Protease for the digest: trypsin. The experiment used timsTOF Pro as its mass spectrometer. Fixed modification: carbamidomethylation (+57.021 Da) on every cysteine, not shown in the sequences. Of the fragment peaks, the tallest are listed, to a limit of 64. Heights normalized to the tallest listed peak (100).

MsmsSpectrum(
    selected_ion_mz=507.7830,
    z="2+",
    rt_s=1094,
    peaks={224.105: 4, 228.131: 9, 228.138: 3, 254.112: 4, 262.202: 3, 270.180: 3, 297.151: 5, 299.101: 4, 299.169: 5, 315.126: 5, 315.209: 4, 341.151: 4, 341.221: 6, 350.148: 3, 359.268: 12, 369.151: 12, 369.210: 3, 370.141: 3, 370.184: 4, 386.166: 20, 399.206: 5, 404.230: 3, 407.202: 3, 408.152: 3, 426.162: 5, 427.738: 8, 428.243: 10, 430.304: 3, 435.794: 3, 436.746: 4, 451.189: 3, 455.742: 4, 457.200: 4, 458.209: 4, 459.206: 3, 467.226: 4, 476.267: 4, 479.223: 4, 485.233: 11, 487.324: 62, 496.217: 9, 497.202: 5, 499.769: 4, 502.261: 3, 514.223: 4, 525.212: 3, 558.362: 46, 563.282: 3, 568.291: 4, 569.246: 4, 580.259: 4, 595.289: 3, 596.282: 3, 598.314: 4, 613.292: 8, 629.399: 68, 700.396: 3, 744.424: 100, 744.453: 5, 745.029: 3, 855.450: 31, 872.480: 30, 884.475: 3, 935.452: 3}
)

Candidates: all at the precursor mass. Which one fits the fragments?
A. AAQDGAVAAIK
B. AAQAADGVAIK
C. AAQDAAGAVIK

C.

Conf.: secure, 99%
Identified fragments: b3-NH3 = 254.11; AGAV internal = 299.17; GAVI internal = 341.22; y3 = 359.27; b4 = 386.17; y9-H2O²⁺ = 427.74; y4 = 430.30; y9²⁺ = 436.75; b5 = 457.20; y5 = 487.32; y6 = 558.36; y7 = 629.40; y8 = 744.42; y9-NH3 = 855.45; y9 = 872.48